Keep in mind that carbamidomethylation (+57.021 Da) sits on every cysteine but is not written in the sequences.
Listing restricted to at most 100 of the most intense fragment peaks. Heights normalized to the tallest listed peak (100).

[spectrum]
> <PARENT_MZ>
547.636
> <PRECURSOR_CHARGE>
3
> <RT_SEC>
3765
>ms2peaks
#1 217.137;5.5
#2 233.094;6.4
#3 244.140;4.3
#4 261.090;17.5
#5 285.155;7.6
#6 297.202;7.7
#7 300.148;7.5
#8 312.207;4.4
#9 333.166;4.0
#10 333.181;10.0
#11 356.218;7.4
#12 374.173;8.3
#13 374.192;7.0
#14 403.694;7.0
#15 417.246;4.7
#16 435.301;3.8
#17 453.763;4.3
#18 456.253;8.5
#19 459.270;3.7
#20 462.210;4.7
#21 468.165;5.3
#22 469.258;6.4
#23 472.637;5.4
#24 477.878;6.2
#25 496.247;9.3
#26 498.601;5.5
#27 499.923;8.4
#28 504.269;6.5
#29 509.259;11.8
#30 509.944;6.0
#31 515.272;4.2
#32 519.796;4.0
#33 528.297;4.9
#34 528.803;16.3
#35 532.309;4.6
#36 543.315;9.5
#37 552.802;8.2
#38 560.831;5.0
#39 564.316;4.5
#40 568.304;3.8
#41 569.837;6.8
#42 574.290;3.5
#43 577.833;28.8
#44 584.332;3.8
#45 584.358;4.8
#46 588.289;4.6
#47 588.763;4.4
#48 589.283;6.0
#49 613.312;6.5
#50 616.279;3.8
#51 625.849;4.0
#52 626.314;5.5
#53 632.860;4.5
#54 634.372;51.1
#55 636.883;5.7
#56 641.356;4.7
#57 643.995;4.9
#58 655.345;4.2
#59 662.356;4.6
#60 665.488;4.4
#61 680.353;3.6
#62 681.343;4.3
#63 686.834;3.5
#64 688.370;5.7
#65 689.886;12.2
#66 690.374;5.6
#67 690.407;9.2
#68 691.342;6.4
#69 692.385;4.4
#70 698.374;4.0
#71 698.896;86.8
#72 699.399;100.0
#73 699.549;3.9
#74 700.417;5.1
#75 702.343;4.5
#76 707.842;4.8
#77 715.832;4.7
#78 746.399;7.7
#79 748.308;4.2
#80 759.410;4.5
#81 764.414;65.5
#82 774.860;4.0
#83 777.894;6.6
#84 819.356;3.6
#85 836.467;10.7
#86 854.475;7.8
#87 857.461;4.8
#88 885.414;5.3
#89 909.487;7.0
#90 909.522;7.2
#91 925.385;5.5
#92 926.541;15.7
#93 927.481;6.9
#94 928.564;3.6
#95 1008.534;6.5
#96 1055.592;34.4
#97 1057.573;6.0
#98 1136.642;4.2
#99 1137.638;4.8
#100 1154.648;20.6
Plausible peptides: {"IMEIVENLRPIADK": "85%", "IMEVIENLRPIADK": "5%"}
Formula: C72H125N19O22S | Monoisotopic mass: 1639.8967 Da | Precursor neutral mass: 1639.886 Da | Order not shown by the fragments: N7-R9, P10-I11, A12-K14
Annotated peaks for the leading candidate:
m/z 333.181: y3
m/z 543.315: y5
m/z 926.541: y8
m/z 1055.592: y9
m/z 528.297: y9++
m/z 1154.648: y10
m/z 577.833: y10++
m/z 634.372: y11++
m/z 698.896: y12++
m/z 764.414: y13++
m/z 509.944: y13+++
m/z 374.173: b3
m/z 909.522: y8-NH3
m/z 1136.642: y10-H2O
m/z 1137.638: y10-NH3
m/z 625.849: y11-NH3++
m/z 689.886: y12-H2O++
m/z 690.374: y12-NH3++
m/z 217.137: a2
m/z 699.399: y12++ isotope

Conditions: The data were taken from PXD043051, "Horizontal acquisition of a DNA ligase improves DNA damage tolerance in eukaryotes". Origin (species): Adineta vaga. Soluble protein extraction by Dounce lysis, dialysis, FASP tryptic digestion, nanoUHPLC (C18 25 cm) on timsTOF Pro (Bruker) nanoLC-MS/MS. The sample: material: whole animal soluble protein extract. Digestion protease: trypsin. Instrument of acquisition: timsTOF Pro.